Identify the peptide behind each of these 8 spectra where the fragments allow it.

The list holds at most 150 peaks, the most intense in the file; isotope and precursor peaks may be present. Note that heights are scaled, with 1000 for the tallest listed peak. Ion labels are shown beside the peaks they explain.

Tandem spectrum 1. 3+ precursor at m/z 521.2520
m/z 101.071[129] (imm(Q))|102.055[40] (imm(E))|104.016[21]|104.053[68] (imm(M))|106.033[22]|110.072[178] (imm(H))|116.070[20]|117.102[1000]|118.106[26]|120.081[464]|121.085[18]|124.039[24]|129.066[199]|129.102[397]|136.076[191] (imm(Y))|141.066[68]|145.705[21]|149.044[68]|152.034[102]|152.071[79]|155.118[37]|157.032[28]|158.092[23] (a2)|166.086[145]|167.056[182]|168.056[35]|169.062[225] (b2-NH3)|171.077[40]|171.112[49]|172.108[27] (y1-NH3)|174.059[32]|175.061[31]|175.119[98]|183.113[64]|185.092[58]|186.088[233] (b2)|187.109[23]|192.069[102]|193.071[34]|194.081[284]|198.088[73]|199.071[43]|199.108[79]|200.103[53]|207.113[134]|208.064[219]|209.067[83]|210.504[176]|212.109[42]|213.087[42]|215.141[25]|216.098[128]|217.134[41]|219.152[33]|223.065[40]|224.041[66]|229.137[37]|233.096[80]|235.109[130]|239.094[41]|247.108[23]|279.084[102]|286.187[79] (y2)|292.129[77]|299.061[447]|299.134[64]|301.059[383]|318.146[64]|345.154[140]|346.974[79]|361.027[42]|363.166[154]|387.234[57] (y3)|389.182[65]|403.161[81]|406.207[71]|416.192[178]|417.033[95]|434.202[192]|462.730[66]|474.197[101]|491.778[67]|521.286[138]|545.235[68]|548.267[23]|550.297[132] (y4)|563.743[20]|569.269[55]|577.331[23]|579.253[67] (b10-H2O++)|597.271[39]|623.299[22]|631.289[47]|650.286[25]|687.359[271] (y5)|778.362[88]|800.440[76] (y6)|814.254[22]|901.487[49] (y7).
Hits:
1. GQEMSQTIHYTPR(+14.02) [moderate]

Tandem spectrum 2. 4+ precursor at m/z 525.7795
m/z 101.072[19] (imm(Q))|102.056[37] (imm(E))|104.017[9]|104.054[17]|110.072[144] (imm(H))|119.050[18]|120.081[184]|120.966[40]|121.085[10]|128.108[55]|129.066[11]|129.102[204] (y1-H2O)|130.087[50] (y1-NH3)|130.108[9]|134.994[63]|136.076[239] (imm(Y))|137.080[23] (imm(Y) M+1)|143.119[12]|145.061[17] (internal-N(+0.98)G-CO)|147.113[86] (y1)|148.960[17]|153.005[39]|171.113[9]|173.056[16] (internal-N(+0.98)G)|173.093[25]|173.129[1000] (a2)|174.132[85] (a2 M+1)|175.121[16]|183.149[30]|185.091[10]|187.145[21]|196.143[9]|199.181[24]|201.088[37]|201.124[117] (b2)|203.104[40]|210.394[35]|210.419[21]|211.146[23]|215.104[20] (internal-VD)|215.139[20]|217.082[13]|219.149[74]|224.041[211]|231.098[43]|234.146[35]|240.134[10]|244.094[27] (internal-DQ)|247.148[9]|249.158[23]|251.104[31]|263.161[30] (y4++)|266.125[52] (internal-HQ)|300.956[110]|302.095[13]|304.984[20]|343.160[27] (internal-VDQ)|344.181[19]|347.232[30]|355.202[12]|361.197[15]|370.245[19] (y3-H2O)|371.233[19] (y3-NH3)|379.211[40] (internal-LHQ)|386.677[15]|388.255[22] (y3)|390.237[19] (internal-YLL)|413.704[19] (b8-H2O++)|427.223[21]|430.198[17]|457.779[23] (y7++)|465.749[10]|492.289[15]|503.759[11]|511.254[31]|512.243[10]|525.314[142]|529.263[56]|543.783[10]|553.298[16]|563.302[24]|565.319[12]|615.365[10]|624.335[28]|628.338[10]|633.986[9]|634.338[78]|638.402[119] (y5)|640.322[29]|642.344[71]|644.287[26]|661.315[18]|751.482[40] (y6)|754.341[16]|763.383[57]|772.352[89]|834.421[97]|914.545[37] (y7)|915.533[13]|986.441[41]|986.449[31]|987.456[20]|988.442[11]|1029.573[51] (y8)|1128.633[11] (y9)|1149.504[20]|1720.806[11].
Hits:
1. SLN(+0.98)GEKVDQVDYLLHQLK [strong]

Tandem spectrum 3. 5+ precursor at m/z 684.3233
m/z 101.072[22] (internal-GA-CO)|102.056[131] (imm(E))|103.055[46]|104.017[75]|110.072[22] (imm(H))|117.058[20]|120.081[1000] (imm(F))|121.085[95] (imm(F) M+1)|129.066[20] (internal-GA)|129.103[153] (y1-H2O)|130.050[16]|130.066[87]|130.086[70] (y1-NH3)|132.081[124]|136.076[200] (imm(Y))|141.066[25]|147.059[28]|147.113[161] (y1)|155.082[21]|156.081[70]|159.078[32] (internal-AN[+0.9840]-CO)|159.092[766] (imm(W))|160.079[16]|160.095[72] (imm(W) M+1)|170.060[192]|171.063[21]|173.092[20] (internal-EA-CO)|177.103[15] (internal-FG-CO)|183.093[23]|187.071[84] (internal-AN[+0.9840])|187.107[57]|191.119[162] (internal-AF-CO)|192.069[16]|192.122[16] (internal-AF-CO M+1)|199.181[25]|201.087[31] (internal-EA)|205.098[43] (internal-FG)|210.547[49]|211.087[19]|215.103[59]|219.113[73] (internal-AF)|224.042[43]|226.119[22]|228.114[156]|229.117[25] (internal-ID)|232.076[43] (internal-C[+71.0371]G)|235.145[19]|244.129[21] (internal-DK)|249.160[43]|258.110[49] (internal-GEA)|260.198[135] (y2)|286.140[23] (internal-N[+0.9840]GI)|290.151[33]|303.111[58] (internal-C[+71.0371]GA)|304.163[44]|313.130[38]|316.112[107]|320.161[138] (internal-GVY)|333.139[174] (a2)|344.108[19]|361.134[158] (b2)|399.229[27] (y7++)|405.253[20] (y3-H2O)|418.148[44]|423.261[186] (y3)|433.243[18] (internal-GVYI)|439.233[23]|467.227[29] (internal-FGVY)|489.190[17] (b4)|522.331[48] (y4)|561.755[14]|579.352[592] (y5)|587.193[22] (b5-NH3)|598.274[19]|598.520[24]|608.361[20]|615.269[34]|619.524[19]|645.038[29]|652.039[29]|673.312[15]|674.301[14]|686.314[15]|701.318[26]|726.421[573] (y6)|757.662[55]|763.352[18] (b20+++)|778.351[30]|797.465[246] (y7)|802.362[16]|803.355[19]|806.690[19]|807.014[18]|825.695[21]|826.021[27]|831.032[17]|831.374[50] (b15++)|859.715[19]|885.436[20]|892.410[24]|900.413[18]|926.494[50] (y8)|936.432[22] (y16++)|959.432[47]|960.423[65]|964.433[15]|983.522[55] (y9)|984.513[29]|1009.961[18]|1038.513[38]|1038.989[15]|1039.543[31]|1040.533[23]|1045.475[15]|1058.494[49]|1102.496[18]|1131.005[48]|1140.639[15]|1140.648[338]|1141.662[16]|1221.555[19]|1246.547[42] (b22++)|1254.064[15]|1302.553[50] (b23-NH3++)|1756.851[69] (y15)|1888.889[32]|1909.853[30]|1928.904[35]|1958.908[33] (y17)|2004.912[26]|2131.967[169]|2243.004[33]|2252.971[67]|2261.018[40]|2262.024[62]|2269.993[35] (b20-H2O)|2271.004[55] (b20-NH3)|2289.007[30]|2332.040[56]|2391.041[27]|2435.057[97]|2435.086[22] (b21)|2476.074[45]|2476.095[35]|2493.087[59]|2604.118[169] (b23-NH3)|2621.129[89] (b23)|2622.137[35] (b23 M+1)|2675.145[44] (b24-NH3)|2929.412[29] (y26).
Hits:
1. WC[+71.0371]GAN[+0.9840]GIDKVETLSDHRDMSFGEAFGVYIK [moderate]

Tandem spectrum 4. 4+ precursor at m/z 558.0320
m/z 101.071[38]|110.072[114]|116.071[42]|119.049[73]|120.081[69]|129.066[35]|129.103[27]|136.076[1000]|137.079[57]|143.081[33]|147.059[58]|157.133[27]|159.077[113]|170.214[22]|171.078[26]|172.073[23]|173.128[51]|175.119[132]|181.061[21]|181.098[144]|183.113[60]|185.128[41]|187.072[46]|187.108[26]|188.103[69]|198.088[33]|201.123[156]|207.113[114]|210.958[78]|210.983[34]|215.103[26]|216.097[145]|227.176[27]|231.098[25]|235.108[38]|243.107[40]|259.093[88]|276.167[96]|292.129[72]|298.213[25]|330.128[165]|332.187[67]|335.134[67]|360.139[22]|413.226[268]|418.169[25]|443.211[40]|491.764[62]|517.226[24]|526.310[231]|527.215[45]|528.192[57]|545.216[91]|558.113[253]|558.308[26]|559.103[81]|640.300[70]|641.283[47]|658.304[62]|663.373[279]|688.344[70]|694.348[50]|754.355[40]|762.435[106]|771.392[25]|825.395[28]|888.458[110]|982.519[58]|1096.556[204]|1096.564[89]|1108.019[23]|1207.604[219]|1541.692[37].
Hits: no peptide assigned

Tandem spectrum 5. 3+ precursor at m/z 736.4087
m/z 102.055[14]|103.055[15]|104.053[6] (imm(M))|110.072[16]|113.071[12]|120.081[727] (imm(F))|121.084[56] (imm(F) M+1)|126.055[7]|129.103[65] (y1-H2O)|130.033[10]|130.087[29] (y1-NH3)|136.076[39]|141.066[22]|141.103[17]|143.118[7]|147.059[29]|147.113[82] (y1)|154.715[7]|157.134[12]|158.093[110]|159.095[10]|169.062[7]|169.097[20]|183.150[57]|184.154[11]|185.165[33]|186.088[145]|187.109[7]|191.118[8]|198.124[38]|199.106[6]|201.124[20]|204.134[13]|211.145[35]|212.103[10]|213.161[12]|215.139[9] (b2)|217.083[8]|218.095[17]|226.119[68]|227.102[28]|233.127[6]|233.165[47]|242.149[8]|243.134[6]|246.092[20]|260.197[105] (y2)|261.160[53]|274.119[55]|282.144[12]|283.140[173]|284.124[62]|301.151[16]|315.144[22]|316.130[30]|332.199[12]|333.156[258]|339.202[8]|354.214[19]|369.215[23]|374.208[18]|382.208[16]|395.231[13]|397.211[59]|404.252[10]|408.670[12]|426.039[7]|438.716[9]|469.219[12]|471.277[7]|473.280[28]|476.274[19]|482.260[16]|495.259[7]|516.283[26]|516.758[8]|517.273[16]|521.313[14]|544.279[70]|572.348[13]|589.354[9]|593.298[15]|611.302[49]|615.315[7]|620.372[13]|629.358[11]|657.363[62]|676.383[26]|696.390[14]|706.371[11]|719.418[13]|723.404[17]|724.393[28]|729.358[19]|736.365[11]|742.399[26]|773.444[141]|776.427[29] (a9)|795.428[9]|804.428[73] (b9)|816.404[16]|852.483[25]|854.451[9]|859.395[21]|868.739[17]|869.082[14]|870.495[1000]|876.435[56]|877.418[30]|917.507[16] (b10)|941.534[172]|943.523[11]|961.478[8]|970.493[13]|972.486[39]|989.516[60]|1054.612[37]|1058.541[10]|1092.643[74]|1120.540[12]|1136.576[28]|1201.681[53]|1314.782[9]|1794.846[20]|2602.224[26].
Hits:
1. TIGTVGFAGITAPM(+15.99)GALGLMAIK via the M+1 peak [very weak]
2. TIGTVGFAGITAPMGALGLM(+15.99)AIK via the M+1 peak [very weak]

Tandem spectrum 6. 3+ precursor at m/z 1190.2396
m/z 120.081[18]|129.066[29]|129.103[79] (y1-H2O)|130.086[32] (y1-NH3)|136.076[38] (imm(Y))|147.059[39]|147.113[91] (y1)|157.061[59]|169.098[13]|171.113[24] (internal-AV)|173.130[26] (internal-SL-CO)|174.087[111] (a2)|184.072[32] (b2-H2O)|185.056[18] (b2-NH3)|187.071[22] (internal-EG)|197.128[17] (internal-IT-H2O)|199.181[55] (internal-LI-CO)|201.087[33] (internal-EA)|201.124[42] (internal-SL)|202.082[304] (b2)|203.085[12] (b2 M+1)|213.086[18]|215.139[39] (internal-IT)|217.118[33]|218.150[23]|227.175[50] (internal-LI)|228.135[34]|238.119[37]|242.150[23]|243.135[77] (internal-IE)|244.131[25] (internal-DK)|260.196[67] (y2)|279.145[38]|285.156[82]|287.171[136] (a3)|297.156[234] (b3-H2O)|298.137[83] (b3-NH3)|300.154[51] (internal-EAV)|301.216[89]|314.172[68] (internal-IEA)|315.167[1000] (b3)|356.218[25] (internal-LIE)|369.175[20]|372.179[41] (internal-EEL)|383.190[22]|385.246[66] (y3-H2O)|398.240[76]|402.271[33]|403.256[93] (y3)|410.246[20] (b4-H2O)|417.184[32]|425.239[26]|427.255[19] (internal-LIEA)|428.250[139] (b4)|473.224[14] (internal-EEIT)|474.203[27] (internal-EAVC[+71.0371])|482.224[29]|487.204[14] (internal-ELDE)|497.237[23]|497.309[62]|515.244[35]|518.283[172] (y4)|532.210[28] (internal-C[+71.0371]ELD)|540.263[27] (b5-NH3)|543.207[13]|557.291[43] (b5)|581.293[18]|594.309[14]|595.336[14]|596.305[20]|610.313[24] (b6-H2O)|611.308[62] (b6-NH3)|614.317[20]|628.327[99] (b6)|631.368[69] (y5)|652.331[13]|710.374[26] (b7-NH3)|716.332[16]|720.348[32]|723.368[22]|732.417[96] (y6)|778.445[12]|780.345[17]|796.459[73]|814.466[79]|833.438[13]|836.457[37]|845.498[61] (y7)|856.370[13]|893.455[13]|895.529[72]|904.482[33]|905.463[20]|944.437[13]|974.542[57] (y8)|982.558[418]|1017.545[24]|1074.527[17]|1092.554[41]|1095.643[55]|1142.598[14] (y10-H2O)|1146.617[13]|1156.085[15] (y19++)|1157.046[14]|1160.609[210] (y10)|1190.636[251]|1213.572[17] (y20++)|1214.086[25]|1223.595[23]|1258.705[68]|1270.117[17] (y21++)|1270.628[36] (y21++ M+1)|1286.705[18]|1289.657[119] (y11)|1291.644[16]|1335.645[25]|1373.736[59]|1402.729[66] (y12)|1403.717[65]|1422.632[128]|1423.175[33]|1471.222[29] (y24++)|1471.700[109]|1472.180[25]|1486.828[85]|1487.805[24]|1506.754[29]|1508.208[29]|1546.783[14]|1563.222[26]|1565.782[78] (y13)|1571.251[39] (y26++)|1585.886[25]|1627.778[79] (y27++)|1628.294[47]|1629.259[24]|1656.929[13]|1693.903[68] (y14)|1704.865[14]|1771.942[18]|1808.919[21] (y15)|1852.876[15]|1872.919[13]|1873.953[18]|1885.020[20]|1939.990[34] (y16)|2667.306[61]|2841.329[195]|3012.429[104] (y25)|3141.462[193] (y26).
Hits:
1. NSLIEAVC[+71.0371]ELDEELMDKYLEGEEITIDE[+14.0157]LK [weak]

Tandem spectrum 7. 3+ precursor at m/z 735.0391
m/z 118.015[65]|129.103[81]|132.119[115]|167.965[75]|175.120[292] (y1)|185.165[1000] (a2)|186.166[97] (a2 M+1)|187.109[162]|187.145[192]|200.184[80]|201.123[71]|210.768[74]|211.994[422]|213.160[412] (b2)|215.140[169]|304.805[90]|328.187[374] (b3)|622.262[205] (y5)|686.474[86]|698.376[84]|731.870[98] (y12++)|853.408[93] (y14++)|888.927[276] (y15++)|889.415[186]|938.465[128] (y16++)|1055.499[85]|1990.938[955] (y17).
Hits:
1. LVDVAQDVIIRE[+14.0157]TDC[+71.0371]GTDR [very weak]
2. LVDVAQDVIIR[+14.0157]ETDC[+71.0371]GTDR [very weak]
3. LVDVAQDVIIRETD[+14.0157]C[+71.0371]GTDR [very weak]

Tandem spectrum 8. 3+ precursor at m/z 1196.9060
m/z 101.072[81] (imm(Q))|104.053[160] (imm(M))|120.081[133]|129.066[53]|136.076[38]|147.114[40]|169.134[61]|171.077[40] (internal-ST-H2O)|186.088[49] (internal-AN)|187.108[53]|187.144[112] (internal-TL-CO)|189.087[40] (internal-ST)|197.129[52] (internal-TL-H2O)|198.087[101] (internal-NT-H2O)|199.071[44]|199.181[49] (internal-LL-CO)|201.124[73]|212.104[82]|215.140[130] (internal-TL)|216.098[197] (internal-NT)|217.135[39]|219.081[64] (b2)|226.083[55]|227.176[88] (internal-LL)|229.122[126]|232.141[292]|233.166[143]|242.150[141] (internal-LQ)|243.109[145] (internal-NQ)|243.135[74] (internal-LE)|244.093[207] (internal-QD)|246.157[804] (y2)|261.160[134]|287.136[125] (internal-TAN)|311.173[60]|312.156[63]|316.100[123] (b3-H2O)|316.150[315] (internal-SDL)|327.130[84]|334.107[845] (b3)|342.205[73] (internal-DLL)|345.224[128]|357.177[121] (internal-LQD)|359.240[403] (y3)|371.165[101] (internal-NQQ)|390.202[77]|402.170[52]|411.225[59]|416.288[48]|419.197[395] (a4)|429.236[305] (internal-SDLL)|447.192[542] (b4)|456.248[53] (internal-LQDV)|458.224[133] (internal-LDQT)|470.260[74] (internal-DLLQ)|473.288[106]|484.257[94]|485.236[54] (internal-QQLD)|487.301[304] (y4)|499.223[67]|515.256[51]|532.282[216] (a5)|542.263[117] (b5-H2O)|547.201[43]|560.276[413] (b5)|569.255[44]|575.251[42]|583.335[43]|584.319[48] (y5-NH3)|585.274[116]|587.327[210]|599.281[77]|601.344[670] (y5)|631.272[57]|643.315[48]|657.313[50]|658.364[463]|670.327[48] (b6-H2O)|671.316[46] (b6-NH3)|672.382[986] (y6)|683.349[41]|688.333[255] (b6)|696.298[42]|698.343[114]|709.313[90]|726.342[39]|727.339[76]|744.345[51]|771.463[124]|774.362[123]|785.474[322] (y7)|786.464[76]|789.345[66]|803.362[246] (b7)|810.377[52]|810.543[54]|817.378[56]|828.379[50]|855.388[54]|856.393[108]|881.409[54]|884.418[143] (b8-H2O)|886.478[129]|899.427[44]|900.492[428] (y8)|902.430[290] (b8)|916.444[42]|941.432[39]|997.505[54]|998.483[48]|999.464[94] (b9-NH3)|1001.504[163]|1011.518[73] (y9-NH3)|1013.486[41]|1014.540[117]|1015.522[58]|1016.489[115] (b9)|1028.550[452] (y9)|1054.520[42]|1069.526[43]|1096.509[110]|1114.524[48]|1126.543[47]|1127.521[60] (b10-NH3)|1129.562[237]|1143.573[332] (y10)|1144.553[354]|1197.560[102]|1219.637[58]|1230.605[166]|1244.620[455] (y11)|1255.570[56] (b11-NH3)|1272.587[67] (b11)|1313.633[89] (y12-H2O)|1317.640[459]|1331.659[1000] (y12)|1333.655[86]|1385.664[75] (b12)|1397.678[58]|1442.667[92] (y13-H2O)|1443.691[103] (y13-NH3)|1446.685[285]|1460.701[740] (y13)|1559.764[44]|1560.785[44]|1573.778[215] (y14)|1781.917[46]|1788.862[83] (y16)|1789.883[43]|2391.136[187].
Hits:
1. MSDLLQDVNQQLDQTANTLESTDQDIANQIR(+14.02)G [moderate]
2. MSDLLQDVNQQLDQTANTLESTDQD(+14.02)IANQIRG [very weak]

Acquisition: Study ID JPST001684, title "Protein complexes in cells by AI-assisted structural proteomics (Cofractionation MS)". The sample was taken from Bacillus subtilis subsp. subtilis str. 168. The proteins were cleaved with trypsin. Source instrument: Q Exactive.